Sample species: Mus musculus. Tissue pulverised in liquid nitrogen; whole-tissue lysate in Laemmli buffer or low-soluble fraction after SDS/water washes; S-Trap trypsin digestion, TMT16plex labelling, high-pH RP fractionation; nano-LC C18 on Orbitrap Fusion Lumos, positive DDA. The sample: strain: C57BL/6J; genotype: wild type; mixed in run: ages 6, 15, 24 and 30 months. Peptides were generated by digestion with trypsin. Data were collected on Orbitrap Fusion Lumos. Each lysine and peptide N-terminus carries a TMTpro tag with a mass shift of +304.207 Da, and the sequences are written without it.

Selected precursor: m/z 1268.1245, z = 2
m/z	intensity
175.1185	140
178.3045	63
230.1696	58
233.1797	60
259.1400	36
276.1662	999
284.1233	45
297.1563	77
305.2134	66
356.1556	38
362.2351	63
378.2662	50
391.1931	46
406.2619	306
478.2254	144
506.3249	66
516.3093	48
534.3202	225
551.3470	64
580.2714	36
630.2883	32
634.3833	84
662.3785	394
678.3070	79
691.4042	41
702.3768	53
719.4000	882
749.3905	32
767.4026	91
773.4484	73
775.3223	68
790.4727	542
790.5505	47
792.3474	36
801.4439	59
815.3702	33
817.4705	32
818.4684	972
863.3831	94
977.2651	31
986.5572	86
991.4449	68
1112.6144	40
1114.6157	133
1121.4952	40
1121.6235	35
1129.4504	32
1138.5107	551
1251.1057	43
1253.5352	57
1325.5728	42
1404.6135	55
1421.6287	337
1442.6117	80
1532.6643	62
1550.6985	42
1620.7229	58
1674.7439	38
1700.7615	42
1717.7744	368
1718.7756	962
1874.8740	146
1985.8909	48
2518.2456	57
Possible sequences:
- TQQGVPAQPADFQANAESDTR, probability 0.99
Elemental formula: C100[13C]7H168N30[15N]2O39
Precursor mass error: +0.9 ppm
Bond coverage: 18 of 20
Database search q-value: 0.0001
From protein: Receptor-type tyrosine-protein phosphatase F (Ptprf, A2A8L5)
Position in protein: 507-527
Organism: Mus musculus
Stretches of unproven order: P9-A10, A16-E17
Fragment matches: 175.1185 -> y1; 259.1400 -> y2-NH3; 276.1662 -> y2; 284.1233 -> internal-PAD; 297.1563 -> internal-PAQ; 305.2134 -> tag ion; 378.2662 -> a1; 391.1931 -> y3; 406.2619 -> b1; 478.2254 -> y4; 506.3249 -> a2; 516.3093 -> b2-H2O; 534.3202 -> b2; 580.2714 -> internal-PAQPAD; 630.2883 -> internal-PADFQA; 634.3833 -> a3; 662.3785 -> b3; 678.3070 -> y6; 691.4042 -> a4; 702.3768 -> b4-NH3; 719.4000 -> b4; 775.3223 -> y7-NH3; 790.4727 -> a5; 792.3474 -> y7; 801.4439 -> b5-NH3; 818.4684 -> b5; 863.3831 -> y8; 986.5572 -> b7; 991.4449 -> y9; 1114.6157 -> b8; 1138.5107 -> y10; 1253.5352 -> y11; 1404.6135 -> y13-NH3; 1421.6287 -> y13; 1532.6643 -> y14-NH3; 1620.7229 -> y15; 1700.7615 -> y16-NH3; 1717.7744 -> y16